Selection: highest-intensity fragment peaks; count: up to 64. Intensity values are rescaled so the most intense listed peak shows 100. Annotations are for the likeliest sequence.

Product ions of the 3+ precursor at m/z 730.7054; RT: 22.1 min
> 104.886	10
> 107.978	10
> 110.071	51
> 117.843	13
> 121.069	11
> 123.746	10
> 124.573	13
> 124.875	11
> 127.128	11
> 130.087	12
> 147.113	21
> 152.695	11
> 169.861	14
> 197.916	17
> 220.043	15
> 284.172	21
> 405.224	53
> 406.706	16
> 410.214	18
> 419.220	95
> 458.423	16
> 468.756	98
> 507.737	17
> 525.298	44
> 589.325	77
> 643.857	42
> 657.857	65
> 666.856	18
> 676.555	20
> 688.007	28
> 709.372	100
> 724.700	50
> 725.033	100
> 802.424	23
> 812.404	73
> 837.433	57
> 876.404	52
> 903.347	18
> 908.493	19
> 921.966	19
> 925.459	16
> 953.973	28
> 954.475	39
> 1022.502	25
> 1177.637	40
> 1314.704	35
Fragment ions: 147.11 (y1); 284.17 (y2); 876.40 (y8); 837.43 (b8); 419.22 (b8++); 468.76 (b9++); 525.30 (b10++); 1177.64 (b11); 589.33 (b11++); 1314.70 (b12); 657.86 (b12++); 925.46 (b17++); 953.97 (b18++); 1022.50 (b19++); 130.09 (y1-NH3); 812.40 (y8-CH4SO); 410.21 (b8-H2O++); 709.37 (precursor-CH4SO+++); 724.70 (precursor-H2O+++); 725.03 (precursor-NH3+++); 110.07 (immonium H); 954.48 (b18++ isotope)
Suggested sequence: GRINATSHVIQHPM(+15.99)YGAGHK, highly likely, 90%
Modified residues: oxidation on M14
Theoretical neutral mass: 2189.0912 Da
Share of listed intensity explained: 72%
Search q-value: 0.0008
Protein: Dual E2 ubiquitin-conjugating enzyme/E3 ubiquitin-protein ligase BIRC6 (BIRC6, Q9NR09)
Species: Homo sapiens
Residues whose order the peaks leave open: G1-H8, P13-A17

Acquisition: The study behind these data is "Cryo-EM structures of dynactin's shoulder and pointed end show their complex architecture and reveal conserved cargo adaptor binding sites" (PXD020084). Taxonomy: Homo sapiens. The sample: run type: fraction series; material: purified dynactin complex from brain; treatment: BS3 crosslinking; dose: 1.5 mM BS3; time: 2 hours crosslinking at 4 °C; extract: strong cation exchange crosslink enrichment; fraction: SCX fractions 24-27. The protein sample was treated with trypsin for digestion. Source instrument: Orbitrap Fusion Lumos.